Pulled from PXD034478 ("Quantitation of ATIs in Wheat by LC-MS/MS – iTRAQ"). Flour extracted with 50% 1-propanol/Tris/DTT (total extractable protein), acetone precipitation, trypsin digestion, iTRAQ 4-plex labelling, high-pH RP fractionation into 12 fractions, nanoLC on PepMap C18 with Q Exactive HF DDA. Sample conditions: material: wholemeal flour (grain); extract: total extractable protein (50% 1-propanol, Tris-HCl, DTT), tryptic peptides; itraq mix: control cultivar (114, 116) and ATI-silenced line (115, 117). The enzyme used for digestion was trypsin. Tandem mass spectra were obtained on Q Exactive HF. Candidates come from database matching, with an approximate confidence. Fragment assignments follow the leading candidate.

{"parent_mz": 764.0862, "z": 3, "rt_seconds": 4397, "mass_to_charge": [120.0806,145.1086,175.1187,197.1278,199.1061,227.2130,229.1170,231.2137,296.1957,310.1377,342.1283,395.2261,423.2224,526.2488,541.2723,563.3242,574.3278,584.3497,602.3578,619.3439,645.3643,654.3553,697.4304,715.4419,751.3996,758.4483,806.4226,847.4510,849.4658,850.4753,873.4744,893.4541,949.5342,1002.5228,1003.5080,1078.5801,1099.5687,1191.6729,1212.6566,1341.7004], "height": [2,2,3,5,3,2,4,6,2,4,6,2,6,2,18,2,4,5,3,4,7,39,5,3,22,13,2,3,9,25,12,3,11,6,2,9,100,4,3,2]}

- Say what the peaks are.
    145.1086 tag ion
  175.1187 y1
  197.1278 internal-PV
  229.1170 internal-DI
  296.1957 internal-PVV
  310.1377 internal-PPD
  342.1283 internal-PED
  423.2224 internal-PPDI
  526.2488 internal-PEDLA
  541.2723 b4
  574.3278 y5
  619.3439 internal-PPDIPV
  645.3643 y6
  654.3553 b5
  751.3996 b6
  758.4483 y7
  850.4753 b7
  873.4744 y8
  949.5342 b8
  1002.5228 y9
  1078.5801 b9
  1099.5687 y10
  1191.6729 b10
  1212.6566 y11
  1341.7004 y12

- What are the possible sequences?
  [iTRAQ4plex]-SPPDIPVVEIPEDLAVNVSR - 99%

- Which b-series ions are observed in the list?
  b4, b5, b6, b7, b8, b9 and b10.